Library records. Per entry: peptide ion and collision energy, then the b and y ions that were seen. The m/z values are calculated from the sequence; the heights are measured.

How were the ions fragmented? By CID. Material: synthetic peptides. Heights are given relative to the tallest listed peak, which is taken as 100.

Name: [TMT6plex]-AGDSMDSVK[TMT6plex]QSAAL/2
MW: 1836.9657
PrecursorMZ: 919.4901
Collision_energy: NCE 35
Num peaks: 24
301.207 5 b1
358.229 4 b2
473.256 61 b3
489.267 4 y5
560.288 5 b4
574.330 2 y9(2+)
675.360 27 b9(2+)
691.328 8 b5
739.390 40 b10(2+)
740.879 20 y12(2+)
769.390 8 y13(2+)
782.906 47 b11(2+)
806.355 100 b6
818.424 76 b12(2+)
846.525 24 y6
893.387 8 b7
945.593 5 y7
992.456 6 b8
1032.625 42 y8
1147.652 5 y9
1278.693 4 y10
1349.714 7 b9
1365.724 19 y11
1480.751 1 y12

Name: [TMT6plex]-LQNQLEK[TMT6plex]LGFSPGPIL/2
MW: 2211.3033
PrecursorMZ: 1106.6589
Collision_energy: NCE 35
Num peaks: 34
342.239 5 y3
343.254 3 b1
471.313 6 b2
496.313 61 y5
583.345 20 y6
585.356 5 b3
693.913 2 y11(2+)
713.414 29 b4
730.413 2 y7
741.956 24 b9(2+)
750.455 5 y12(2+)
787.435 3 y8
814.485 5 y13(2+)
815.490 48 b10(2+)
826.498 11 b5
859.006 77 b11(2+)
871.506 5 y14(2+)
900.519 9 y9
907.532 14 b12(2+)
936.043 80 b13(2+)
955.541 32 b6
984.570 11 b14(2+)
1041.112 88 b15(2+)
1257.777 15 y10
1312.799 21 b7
1386.819 8 y11
1425.883 45 b8
1482.904 11 b9
1499.903 9 y12
1629.973 61 b10
1717.005 100 b11
1742.005 6 y14
1870.064 6 y15
1871.079 6 b13

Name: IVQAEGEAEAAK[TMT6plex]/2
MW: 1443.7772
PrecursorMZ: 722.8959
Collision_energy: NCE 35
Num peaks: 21
341.218 7 b3
376.276 100 y1
412.255 5 b4
447.313 69 y2
517.272 13 y8(2+)
518.350 84 y3
541.298 15 b5
598.320 7 b6
616.820 35 y10(2+)
647.393 58 y4
666.354 11 y11(2+)
718.430 15 y5
798.399 29 b8
847.472 13 y6
904.494 42 y7
927.442 47 b9
998.479 62 b10
1033.536 18 y8
1069.516 75 b11
1104.573 13 y9
1232.632 2 y10

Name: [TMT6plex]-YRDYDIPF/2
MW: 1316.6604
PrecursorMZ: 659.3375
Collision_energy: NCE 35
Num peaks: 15
263.139 23 y2
376.223 4 y3
393.234 3 b1
414.216 2 b4(2+)
463.224 34 y7(2+)
471.730 100 b5(2+)
491.250 2 y4
528.272 33 b6(2+)
549.335 3 b2
576.798 46 b7(2+)
664.362 5 b3
827.425 1 b4
925.441 15 y7
942.452 23 b5
1055.536 27 b6

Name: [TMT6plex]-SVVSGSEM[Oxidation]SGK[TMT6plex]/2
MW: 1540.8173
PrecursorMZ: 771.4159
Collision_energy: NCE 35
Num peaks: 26
317.202 39 b1
376.276 25 y1
398.707 8 y5(2+)
416.271 90 b2
433.297 32 y2
442.223 4 y6(2+)
470.734 3 y7(2+)
514.250 9 y8(2+)
515.339 86 b3
520.329 44 y3
563.784 7 y9(2+)
602.371 51 b4
613.318 4 y10(2+)
659.393 31 b5
667.365 24 y4
746.425 36 b6
796.407 14 y5
875.467 51 b7
883.439 17 y6
940.461 41 y7
1022.503 25 b8
1027.493 100 y8
1109.535 12 b9
1126.561 57 y9
1166.556 9 b10
1225.630 15 y10

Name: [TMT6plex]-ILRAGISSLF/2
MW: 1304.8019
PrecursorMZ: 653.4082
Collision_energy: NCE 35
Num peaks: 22
279.170 5 y2
343.254 18 b1
366.202 3 y3
370.753 7 b5(2+)
427.295 9 b6(2+)
453.234 6 y4
456.338 11 b2
470.811 14 b7(2+)
514.327 77 b8(2+)
566.318 3 y5
570.869 100 b9(2+)
612.439 8 b3
623.340 9 y6
683.477 4 b4
694.377 3 y7
740.498 4 b5
850.478 12 y8
853.582 10 b6
940.614 5 b7
963.562 35 y9
1027.646 18 b8
1140.730 9 b9